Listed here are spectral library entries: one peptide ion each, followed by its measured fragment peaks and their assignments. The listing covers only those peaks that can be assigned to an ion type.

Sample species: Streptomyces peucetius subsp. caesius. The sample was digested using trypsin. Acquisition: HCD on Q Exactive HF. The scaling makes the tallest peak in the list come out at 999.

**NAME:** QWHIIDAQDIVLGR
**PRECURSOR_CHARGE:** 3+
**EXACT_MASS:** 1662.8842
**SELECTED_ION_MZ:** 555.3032
pico 1090.495 intens. 99 "b9-NH3"
pico 986.534 intens. 62 "y9"
pico 864.432 intens. 98 "b7"
pico 847.409 intens. 62 "b7-NH3"
pico 783.436 intens. 98 "y7-NH3"
pico 776.375 intens. 212 "b6-NH3"
pico 775.388 intens. 110 "b6-H2O"
pico 678.368 intens. 82 "b5"
pico 672.404 intens. 539 "y6"
pico 661.349 intens. 95 "b5-NH3"
pico 565.288 intens. 103 "b4"
pico 557.377 intens. 390 "y5"
pico 548.263 intens. 242 "b4-NH3"
pico 547.276 intens. 117 "b4-H2O"
pico 479.263 intens. 60 "int. HIID"
pico 452.205 intens. 282 "b3"
pico 444.293 intens. 999 "y4"
pico 435.178 intens. 207 "b3-NH3"
pico 434.194 intens. 170 "b3-H2O"
pico 388.200 intens. 117 "b6-H2O^2+"
pico 345.224 intens. 570 "y3"
pico 328.196 intens. 147 "y3-NH3"
pico 251.152 intens. 77 "int. HI"
pico 232.141 intens. 214 "y2"
pico 229.119 intens. 91 "int. ID"
pico 223.155 intens. 69 "int. HI-CO"
pico 215.115 intens. 126 "y2-NH3"
pico 213.160 intens. 59 "int. IV"
pico 201.124 intens. 102 "int. ID-CO"
pico 187.070 intens. 62 "int. DA"
pico 185.165 intens. 120 "int. IV-CO"
pico 175.119 intens. 278 "y1"
pico 159.077 intens. 71 "int. DA-CO"
pico 158.092 intens. 108 "y1-NH3"
Reliability: 99%

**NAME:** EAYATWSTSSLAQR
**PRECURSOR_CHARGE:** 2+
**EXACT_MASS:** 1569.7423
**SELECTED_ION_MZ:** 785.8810
pico 1207.605 intens. 306 "y11"
pico 1136.572 intens. 519 "y10"
pico 1035.523 intens. 760 "y9"
pico 849.443 intens. 999 "y8"
pico 832.423 intens. 64 "y8-NH3"
pico 831.432 intens. 61 "y8-H2O"
pico 762.410 intens. 341 "y7"
pico 661.365 intens. 212 "y6"
pico 574.333 intens. 155 "y5"
pico 518.225 intens. 129 "b5-H2O"
pico 487.299 intens. 77 "y4"
pico 417.179 intens. 85 "b4-H2O"
pico 374.215 intens. 117 "y3"
pico 364.151 intens. 193 "b3"
pico 346.141 intens. 227 "b3-H2O"
pico 336.155 intens. 94 "a3"
pico 303.179 intens. 97 "y2"
pico 288.134 intens. 54 "int. TW"
pico 286.151 intens. 61 "y2-NH3"
pico 235.108 intens. 136 "int. AY"
pico 207.113 intens. 105 "int. AY-CO"
pico 201.087 intens. 361 "b2"
pico 183.076 intens. 92 "b2-H2O"
pico 175.119 intens. 321 "y1"
pico 173.092 intens. 247 "a2"
pico 159.092 intens. 150 "immonium W"
pico 136.076 intens. 961 "immonium Y"
Reliability: 99%

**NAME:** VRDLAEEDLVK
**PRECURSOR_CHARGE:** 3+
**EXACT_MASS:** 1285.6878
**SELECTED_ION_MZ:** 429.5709
pico 732.383 intens. 199 "y6"
pico 714.365 intens. 129 "y6-H2O"
pico 684.367 intens. 188 "b6"
pico 603.335 intens. 238 "y5"
pico 585.324 intens. 100 "y5-H2O"
pico 555.325 intens. 542 "b5"
pico 527.329 intens. 206 "a5"
pico 487.204 intens. 92 "int. EEDL"
pico 484.289 intens. 833 "b4"
pico 474.296 intens. 217 "y4"
pico 456.295 intens. 260 "a4"
pico 371.204 intens. 999 "b3"
pico 359.264 intens. 133 "y3"
pico 358.161 intens. 150 "int. EDL"
pico 256.177 intens. 95 "b2"
pico 246.182 intens. 328 "y2"
pico 245.078 intens. 114 "int. ED"
pico 239.150 intens. 160 "b2-NH3"
pico 229.118 intens. 118 "int. DL"
pico 201.124 intens. 158 "int. DL-CO"
pico 147.113 intens. 476 "y1"
pico 130.087 intens. 286 "y1-NH3"
pico 129.102 intens. 310 "y1-H2O"
pico 102.055 intens. 304 "immonium E"
Reliability: 99%